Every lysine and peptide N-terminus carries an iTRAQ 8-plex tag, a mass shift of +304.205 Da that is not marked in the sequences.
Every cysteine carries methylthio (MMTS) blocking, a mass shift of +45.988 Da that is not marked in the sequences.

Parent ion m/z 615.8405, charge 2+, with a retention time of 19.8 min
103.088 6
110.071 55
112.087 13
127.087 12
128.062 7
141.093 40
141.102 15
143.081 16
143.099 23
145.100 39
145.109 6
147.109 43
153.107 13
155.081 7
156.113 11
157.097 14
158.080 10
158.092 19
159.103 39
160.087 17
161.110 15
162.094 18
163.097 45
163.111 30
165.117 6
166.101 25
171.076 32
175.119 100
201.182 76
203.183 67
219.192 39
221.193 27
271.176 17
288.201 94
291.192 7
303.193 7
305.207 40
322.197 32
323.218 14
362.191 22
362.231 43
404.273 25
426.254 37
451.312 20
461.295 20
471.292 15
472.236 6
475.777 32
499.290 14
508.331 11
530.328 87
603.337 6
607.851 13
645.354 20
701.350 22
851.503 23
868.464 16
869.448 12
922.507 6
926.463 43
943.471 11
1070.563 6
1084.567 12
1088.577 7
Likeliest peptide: GHSN(+0.98)LEIR
Reliability: near certain, 99%
Modified residues: deamidation on N4 | Theoretical neutral mass: 1229.6671 Da | Precursor mass error: -0.5 ppm | Neutral mass: 1229.666 Da
Assignments: y1 175.119, y2 288.201, y4 530.328, imm H 110.071, b6-NH3 926.463, b1 362.231, b4 701.350, y5 645.354, y1-NH3 158.092, y2-NH3 271.176, a2 471.292, b2 499.290, imm R-NH3 112.087, y7 869.448, b6 943.471, b6++ 472.236

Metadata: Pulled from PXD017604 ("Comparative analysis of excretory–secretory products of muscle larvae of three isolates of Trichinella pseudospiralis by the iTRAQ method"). This sample is of Trichinella pseudospiralis origin. The sample: material: excretory-secretory products of muscle larvae; time: muscle larva stage; isolates mixed: USA, Australia, Russia (2 channels each). The enzyme used for digestion was trypsin. The instrument used was Q Exactive.